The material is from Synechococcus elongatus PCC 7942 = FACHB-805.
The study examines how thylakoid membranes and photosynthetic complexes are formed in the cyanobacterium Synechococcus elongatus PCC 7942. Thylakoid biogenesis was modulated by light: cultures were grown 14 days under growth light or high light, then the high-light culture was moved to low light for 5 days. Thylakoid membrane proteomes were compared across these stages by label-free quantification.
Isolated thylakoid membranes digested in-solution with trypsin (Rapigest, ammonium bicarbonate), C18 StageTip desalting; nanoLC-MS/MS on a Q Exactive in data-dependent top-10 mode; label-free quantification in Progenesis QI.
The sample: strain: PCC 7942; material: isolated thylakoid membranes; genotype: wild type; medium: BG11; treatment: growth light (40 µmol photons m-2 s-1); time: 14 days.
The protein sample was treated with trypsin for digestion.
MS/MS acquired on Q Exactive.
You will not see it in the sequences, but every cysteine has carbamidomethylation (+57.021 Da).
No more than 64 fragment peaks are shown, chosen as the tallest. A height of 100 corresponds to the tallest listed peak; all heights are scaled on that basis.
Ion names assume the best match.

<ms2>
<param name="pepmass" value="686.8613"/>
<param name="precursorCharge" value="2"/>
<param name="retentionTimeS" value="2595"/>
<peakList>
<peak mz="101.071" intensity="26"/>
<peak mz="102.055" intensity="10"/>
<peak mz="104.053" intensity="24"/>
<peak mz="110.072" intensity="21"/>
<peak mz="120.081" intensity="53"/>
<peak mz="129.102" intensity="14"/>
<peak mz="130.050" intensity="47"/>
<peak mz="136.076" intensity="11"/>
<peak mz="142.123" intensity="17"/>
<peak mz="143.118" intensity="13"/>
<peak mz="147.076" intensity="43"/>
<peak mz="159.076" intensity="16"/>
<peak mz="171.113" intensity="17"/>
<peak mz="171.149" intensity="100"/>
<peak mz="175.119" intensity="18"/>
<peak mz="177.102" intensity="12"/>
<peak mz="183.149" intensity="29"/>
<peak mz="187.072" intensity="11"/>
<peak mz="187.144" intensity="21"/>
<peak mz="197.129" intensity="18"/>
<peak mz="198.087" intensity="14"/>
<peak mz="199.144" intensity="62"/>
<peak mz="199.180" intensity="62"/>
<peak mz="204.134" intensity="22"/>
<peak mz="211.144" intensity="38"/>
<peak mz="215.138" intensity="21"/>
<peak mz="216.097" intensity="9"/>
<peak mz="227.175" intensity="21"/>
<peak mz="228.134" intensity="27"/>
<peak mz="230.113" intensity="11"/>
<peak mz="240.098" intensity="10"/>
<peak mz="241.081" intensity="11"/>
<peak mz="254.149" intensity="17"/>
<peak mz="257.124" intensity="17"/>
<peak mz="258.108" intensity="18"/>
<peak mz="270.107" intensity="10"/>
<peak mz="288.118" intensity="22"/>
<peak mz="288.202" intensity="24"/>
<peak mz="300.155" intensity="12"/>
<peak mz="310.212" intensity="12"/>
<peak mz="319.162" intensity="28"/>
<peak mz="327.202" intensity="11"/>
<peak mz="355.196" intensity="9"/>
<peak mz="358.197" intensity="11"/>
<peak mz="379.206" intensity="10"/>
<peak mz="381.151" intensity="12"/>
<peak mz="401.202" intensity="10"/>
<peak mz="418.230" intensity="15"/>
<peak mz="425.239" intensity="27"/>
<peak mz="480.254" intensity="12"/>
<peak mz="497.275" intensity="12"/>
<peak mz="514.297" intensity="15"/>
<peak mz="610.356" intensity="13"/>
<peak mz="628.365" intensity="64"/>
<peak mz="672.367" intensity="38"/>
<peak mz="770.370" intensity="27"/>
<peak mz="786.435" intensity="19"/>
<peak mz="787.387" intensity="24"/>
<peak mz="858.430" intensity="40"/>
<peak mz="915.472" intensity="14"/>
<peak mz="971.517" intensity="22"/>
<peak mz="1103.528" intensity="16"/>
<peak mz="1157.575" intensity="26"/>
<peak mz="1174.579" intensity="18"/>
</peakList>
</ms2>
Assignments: 204.134 y2 +GK, 319.162 y3 +D, 418.230 y4 +V, 628.365 y6 +PL, 786.435 y8 +GT, 915.472 y9 +E, 1174.579 y12 +AGM, 199.144 b2 +VV, 327.202 b4 +AG, 129.102 y1-H2O, 401.202 y4-NH3, 610.356 y6-H2O, 171.149 a2, 228.134 internal-VAG, 270.107 internal-EGT-H2O, 288.118 internal-EGT, 310.212 internal-PLV, 425.239 internal-PLVD, 102.055 imm. E, 104.053 imm. M
Matches: {"VVAGMEGTPLVDGK": "secure, 99%"}
Mass error: +0.9 ppm | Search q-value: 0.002 | Precursor neutral mass: 1371.708 Da | Stretches of unproven order: A3-G4, G7-T8, P9-L10, G13-K14